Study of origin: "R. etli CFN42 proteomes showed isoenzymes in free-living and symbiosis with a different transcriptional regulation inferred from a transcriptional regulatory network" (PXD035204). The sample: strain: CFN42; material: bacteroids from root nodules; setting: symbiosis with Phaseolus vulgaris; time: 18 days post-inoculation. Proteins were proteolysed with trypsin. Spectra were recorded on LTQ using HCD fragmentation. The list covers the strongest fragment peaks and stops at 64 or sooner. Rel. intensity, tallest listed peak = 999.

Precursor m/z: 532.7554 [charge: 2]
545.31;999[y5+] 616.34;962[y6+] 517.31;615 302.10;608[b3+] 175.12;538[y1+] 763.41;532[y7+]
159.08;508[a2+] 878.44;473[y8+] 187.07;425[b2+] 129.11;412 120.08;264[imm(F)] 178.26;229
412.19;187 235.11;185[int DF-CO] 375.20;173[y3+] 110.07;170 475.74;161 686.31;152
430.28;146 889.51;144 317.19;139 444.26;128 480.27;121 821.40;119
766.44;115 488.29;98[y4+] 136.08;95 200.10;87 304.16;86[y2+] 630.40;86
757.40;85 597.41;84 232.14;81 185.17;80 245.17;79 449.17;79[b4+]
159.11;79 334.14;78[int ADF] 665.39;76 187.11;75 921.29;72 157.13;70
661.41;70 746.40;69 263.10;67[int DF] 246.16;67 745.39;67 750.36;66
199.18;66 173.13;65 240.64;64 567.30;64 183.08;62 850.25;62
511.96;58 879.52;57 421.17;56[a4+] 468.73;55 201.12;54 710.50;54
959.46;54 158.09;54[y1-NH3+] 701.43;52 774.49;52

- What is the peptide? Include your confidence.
  DADFAGLAER
Match confidence: 0.99

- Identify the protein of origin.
  Hypothetical conserved membrane protein (RHE_CH00718, Q2KCA2), residues 459 to 468.

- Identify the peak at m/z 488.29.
  The m/z 488.29 peak is y4+, meaning the last 4 residues (LAER), charge 1+.